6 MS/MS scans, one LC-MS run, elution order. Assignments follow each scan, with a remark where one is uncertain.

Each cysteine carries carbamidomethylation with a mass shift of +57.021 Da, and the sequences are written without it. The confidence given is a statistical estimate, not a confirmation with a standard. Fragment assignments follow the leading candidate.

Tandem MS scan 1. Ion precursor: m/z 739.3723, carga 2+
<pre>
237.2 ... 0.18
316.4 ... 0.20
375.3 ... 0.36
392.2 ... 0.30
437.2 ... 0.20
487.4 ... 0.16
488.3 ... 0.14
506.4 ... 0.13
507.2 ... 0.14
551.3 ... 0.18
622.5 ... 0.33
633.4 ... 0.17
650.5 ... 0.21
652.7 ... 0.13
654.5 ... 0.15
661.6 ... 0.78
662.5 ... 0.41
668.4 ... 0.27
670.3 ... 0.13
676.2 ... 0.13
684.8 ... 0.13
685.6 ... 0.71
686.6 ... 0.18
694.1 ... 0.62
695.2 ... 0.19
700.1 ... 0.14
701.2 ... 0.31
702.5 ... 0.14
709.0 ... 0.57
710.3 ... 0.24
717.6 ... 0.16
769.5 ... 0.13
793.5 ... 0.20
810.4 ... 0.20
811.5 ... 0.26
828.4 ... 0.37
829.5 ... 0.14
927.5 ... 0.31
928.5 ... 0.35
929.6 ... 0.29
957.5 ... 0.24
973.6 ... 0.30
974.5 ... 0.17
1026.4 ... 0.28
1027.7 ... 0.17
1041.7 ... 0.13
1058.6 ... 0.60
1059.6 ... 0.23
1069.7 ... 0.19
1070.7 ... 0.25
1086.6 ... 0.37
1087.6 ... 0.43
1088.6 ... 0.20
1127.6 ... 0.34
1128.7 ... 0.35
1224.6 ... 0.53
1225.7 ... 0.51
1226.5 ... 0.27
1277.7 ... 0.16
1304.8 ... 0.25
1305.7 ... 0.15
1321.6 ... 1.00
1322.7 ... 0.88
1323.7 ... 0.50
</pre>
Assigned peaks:
m/z 1321.6: y11
m/z 1322.7: y11 isotope
m/z 661.6: y11++
m/z 1224.6: y10
m/z 1225.7: y10 isotope
m/z 828.4: y6
m/z 1086.6: b9
m/z 1127.6: y9
m/z 927.5: y7
m/z 392.2: y3
m/z 973.6: b8
m/z 1026.4: y8
m/z 668.4: y5
m/z 650.5: b6
m/z 793.5: b7-NH3
m/z 810.4: b7
m/z 237.2: b2-NH3
m/z 551.3: b5
m/z 633.4: b6-NH3
m/z 974.5: b8 isotope
m/z 829.5: y6 isotope
Putative peptide: RPPTVVCYICGR
Confidence: 99%
Alternatives: n/a
Monoisotopic mass: 1476.7330 Da
Error: -2.0 ppm
Bonds covered: 9 of 11
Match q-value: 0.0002

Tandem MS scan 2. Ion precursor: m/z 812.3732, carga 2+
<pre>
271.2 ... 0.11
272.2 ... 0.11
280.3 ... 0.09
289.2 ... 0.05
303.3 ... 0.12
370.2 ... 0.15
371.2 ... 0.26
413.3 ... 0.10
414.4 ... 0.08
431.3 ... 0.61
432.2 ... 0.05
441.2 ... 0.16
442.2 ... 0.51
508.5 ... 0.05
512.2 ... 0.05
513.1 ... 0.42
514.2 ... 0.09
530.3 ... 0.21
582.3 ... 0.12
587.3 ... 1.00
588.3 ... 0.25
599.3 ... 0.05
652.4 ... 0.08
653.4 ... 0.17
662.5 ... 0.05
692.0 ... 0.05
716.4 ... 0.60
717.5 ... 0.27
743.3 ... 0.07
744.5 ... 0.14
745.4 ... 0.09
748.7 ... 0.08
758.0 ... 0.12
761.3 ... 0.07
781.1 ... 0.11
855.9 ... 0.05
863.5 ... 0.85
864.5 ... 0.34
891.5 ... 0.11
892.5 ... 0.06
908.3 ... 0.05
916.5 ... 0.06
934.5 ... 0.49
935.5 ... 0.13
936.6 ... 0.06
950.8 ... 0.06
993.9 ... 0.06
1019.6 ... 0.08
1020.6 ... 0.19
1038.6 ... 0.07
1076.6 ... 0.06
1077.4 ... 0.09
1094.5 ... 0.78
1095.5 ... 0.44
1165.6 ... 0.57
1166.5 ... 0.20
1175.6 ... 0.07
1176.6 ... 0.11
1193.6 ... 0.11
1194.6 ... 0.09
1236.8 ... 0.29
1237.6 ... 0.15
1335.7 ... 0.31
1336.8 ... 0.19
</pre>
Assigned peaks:
m/z 587.3: y5
m/z 863.5: y7
m/z 1094.5: y9
m/z 431.3: y3
m/z 716.4: y6
m/z 1165.6: y10
m/z 442.2: b4-NH3
m/z 934.5: y8
m/z 1095.5: y9 isotope
m/z 513.1: b5-NH3
m/z 864.5: y7 isotope
m/z 1335.7: y12
m/z 1236.8: y11
m/z 717.5: y6 isotope
m/z 371.2: b3-NH3
m/z 588.3: y5 isotope
m/z 530.3: b5 or y4
m/z 1166.5: y10 isotope
m/z 1336.8: y12 isotope
m/z 441.2: b4-H2O
m/z 370.2: b3-H2O
m/z 1237.6: y11 isotope
m/z 935.5: y8 isotope
m/z 303.3: y2
m/z 891.5: b8-NH3
m/z 1193.6: b11
m/z 272.2: b2-NH3
m/z 271.2: b2-H2O
m/z 413.3: y3-H2O
m/z 514.2: b5-NH3 isotope
m/z 1194.6: b11 isotope
m/z 1077.4: b10-NH3
m/z 1019.6: b9-H2O
m/z 1175.6: b11-H2O
m/z 743.3: b7-H2O
m/z 761.3: b7
m/z 916.5: y8-H2O
m/z 892.5: b8-NH3 isotope
m/z 289.2: b2
m/z 908.3: b8
m/z 512.2: b5-H2O
Putative peptide: QCVAACAFEGVQQR
Confidence: 99%
Alternatives: n/a
Monoisotopic mass: 1622.7293 Da
Error: +1.5 ppm
Bonds covered: 10 of 13
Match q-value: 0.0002
Source protein: Lymphocyte antigen 6 family member K (LY6K, A0A4X1UTL0)

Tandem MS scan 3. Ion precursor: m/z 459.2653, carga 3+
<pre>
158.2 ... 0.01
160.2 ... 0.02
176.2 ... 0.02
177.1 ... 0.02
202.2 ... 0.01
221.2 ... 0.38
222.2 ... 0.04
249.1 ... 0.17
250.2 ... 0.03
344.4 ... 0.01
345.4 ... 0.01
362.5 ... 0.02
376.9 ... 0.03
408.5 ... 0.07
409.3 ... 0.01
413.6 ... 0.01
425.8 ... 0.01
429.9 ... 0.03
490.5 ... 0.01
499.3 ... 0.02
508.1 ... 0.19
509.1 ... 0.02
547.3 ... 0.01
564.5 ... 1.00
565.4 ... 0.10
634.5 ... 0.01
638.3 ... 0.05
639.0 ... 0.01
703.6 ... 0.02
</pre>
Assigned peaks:
m/z 564.5: y11++
m/z 221.2: a2
m/z 508.1: y10++
m/z 249.1: b2
m/z 408.5: y8++
m/z 638.3: y12++
m/z 376.9: y11+++
m/z 362.5: b3
Putative peptide: TFLQAGLSVAGRR
Confidence: 90%
Alternatives: n/a
Monoisotopic mass: 1374.7732 Da
Error: +0.6 ppm
Bonds covered: 4 of 12
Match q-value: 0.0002
Source protein: Profilin (PFN3, K4IWU4)

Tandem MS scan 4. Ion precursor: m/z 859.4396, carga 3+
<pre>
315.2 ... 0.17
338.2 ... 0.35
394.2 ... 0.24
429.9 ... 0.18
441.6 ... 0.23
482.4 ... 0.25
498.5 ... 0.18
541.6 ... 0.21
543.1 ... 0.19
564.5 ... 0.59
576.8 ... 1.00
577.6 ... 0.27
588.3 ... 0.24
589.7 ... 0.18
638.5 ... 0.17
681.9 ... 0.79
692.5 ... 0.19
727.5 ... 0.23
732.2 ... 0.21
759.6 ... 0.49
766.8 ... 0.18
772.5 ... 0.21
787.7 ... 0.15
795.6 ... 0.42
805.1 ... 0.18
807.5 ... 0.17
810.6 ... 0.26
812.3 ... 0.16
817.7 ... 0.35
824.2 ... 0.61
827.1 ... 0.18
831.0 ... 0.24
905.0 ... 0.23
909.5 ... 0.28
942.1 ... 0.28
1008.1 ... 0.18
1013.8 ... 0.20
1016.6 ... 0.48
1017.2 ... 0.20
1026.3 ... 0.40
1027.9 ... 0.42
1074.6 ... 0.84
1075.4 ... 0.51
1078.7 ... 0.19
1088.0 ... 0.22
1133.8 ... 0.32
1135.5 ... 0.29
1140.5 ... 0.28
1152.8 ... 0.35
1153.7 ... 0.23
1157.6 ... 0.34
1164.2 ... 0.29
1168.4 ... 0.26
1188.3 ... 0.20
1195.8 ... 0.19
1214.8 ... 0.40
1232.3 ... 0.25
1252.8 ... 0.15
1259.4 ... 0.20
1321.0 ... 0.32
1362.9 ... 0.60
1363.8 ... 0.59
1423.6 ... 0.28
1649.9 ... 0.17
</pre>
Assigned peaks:
m/z 1074.6: y18++
m/z 681.9: y11++
m/z 1362.9: y11
m/z 564.5: y4
m/z 1363.8: y11 isotope
m/z 759.6: b7
m/z 1214.8: b11
m/z 1152.8: y9
m/z 338.2: y2
m/z 1232.3: y21++
m/z 1153.7: y9 isotope
m/z 1017.2: y17++
m/z 692.5: y5
m/z 1008.1: y17-H2O++
m/z 429.9: b8++
Putative peptide: ISDIDSQVQEVPLPESFKPEYR
Confidence: 80%
Alternatives: ISDIDSQVQQVPLPESFKPEYR selected as M+1, probability 5%
More than one peptide fits the precursor and some of the fragments.

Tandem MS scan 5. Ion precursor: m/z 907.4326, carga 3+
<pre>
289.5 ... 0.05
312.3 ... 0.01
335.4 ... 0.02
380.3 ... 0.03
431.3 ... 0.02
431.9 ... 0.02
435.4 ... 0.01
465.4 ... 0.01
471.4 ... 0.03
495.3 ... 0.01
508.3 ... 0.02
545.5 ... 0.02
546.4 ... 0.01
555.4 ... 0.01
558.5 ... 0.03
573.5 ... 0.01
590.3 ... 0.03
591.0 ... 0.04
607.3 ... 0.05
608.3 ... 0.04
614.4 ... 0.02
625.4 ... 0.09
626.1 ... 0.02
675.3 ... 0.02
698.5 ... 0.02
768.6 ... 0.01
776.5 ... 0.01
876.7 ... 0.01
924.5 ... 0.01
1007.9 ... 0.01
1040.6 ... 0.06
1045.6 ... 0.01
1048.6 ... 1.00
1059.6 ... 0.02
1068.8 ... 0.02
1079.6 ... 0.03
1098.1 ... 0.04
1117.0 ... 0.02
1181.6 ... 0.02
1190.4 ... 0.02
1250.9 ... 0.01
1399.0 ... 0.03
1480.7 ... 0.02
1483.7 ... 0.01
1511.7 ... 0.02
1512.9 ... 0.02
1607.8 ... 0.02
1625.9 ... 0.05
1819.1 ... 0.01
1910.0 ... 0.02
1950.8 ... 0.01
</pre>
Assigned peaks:
m/z 1048.6: y17++
m/z 625.4: b6
m/z 607.3: b6-H2O
m/z 1098.1: y18++
m/z 471.4: y4
m/z 1059.6: b18-H2O++
Putative peptide: NLNPSVPNLCQM[+15.9949]YCSDLLNPNLK
Confidence: 90%
Alternatives: n/a
Monoisotopic mass: 2719.2768 Da
Error: -0.3 ppm
Bonds covered: 3 of 22
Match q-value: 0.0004

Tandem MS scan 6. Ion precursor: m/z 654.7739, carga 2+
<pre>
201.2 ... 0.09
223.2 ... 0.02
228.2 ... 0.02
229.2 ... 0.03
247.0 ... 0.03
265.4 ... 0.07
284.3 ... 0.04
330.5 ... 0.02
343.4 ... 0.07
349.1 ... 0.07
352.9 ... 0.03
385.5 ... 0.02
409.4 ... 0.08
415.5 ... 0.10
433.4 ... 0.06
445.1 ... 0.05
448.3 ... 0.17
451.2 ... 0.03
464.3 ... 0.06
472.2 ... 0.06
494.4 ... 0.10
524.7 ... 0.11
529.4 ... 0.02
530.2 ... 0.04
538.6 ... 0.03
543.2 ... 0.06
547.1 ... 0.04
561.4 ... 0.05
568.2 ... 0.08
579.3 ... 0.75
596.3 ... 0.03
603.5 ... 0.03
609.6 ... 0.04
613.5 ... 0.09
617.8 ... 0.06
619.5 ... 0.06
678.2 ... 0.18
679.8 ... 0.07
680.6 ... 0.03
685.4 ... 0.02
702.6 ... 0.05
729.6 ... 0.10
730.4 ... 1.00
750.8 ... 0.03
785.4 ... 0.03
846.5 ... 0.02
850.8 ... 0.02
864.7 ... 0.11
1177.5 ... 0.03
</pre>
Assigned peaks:
m/z 730.4: b6
m/z 579.3: y5
m/z 678.2: y6
m/z 864.7: y7
m/z 201.2: a2
m/z 613.5: b5-H2O
m/z 464.3: y4
m/z 445.1: b4
m/z 1177.5: b10
m/z 247.0: y2
m/z 846.5: y7-H2O
Putative peptide: DLTDWVDGCDL
Confidence: 99%
Alternatives: n/a
Monoisotopic mass: 1307.5340 Da
Error: -0.6 ppm
Bonds covered: 6 of 10
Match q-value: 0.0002

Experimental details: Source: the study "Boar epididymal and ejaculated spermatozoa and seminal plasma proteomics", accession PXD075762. Organism(s): Sus scrofa domesticus. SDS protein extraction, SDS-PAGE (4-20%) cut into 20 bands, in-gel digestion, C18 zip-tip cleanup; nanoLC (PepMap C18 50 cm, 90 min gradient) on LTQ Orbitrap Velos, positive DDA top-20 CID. Sample conditions: strain: Pietrain; material: epididymal spermatozoa; health: mature fertile; fraction: gel band 18; extract: SDS extraction, SDS-PAGE in-gel tryptic digest. Proteolysis was carried out with trypsin. Acquisition details: instrument LTQ Orbitrap Velos, fragmentation CID. MS2 resolution: low (0.5 m/z tolerance).